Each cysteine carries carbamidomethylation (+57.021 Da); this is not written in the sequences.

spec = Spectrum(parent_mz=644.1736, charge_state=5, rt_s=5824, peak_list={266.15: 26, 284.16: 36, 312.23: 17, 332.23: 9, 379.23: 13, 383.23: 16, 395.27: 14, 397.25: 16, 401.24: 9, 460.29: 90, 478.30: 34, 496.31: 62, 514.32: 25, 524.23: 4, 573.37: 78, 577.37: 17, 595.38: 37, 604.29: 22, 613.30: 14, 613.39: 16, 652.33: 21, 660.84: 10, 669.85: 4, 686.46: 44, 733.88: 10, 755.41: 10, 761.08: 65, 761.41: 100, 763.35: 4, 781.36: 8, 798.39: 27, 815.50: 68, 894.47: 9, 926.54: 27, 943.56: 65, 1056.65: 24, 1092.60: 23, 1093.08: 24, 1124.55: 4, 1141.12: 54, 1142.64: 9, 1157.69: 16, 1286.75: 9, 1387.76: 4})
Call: VLVTTVIPLPPAEEKELTETLQEIIGAGKK
Reliability: almost certain, 99%
Other possibilities: none close
Mods: none
Calculated monoisotopic mass: 3215.8268 Da
Error: +1.5 ppm
Intensity explained: 77%
Bonds covered: 15 of 29
Residues whose order the peaks leave open: V1-V3, I7-L9, P11-L17, G26-A27, G28-K30
Peaks accounted for: 266.15 (int. PPA) | 312.23 (b3) | 332.23 (y3) | 379.23 (int. LPPA) | 395.27 (b4-H2O) | 401.24 (int. VTTV) | 460.29 (y5) | 496.31 (b5-H2O) | 514.32 (b5) | 524.23 (int. PPAEE) | 573.37 (y6) | 595.38 (b6-H2O) | 613.39 (b6) | 652.33 (int. PPAEEK) | 686.46 (y7) | 761.08 (y21(3+)) | 761.41 (y21(3+) isotope) | 815.50 (y8) | 926.54 (y9-NH3) | 943.56 (y9) | 1056.65 (y10) | 1092.60 (y20(2+)) | 1141.12 (y21(2+)) | 1157.69 (y11) | 1286.75 (y12) | 1387.76 (y13)

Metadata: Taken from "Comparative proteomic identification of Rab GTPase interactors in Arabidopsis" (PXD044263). The sample material stems from Arabidopsis thaliana. The sample was digested using trypsin. The data come from Q Exactive.